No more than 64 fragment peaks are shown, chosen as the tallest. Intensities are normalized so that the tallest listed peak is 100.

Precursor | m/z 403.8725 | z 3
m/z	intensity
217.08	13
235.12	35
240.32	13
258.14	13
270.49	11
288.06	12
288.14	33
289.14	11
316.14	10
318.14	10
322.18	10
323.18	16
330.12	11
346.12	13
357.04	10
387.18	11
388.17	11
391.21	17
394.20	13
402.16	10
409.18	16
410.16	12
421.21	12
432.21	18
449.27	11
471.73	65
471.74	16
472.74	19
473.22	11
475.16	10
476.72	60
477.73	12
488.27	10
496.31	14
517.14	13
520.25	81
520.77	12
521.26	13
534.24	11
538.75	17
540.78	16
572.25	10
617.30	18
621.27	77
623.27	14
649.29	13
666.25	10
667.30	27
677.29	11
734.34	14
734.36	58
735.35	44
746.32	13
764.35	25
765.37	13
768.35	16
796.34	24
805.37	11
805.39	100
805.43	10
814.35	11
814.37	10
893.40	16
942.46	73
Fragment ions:
ion	m/z
y7	805.39
y9++	520.25
y5	621.27
y8	942.46
y8++	471.73
y6	734.36
SEE internal	346.12
b8-H2O++	394.20
y2-H2O	258.14
y4	534.24
y3-NH3	388.17
b8	805.43
Rank 1: VAPHALSEEEK - almost certain
Chemical formula: C52H84N14O19
Monoisotopic mass: 1208.6037 Da
Precursor error: -6.6 ppm
Share of listed intensity explained: 39%
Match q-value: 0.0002
From protein: Importin-11 (IPO11, Q9UI26)
Species: Homo sapiens
Neutral mass: 1208.596 Da
Residues the ladder does not order: V1-A2, E9-K11

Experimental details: Sample origin: Homo sapiens. Recorded for this sample: strain: FreeStyle 293-F; material: cells; treatment: glucagon (1-29); dose: 1 µM; time: 10 min. The sample was digested using trypsin.